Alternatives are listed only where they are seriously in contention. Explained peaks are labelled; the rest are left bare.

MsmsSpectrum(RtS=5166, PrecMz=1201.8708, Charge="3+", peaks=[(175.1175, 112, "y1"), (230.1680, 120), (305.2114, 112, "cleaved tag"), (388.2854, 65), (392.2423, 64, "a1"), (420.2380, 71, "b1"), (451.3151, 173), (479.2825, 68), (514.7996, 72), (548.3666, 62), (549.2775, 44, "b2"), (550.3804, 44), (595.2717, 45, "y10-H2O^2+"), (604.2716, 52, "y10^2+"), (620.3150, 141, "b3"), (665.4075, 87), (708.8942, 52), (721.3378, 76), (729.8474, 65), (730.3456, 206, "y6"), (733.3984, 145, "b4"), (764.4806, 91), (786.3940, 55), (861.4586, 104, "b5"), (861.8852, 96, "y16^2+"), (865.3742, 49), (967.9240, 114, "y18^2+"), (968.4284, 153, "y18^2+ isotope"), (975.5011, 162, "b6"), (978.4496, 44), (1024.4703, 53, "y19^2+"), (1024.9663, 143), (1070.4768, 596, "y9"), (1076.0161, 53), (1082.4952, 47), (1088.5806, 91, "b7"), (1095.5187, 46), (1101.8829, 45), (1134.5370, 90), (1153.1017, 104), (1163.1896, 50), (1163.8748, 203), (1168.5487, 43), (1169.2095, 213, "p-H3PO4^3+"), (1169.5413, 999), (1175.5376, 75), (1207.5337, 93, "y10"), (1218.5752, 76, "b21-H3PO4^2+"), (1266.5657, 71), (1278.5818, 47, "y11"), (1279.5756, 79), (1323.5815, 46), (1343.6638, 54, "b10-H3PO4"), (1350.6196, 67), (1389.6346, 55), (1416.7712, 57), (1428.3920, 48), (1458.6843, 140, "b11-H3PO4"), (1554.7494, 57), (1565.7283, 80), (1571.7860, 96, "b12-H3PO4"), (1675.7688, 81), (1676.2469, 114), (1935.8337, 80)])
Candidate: (+304.21)-DEALQNIS(+79.97)ADDLPDSASQAAHPQDSAFSYR
Estimated confidence: 99%
PTMs: a TMTpro tag on the N-terminus and phosphorylation on S8; Formula: C143[13C]7H229N40[15N]2O59P; Monoisotopic mass: 3602.6123 Da; Intensity explained: 44%; Bonds covered: 15 of 29; From protein: GTPase-activating protein and VPS9 domain-containing protein 1 (GAPVD1, Q14C86); Protein positions: 1089-1118; Taxon: Homo sapiens; Neutral mass: 3602.591 Da; Order taken from the database: S8-D11, P13-D14, S15-A19, P22-D24, S25-Y29

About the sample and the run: The study covers Homo sapiens and Bos taurus. Recorded for this sample: strain: Expi293; material: cell line tryptic peptides; treatment: pooled quench conditions; extract: phosphopeptide enriched (Zr IMAC); pooled channels: Tris, hydroxylamine, methylamine quench. The peptides result from digestion with trypsin. Spectra from Orbitrap Ascend, fragmentation method HCD.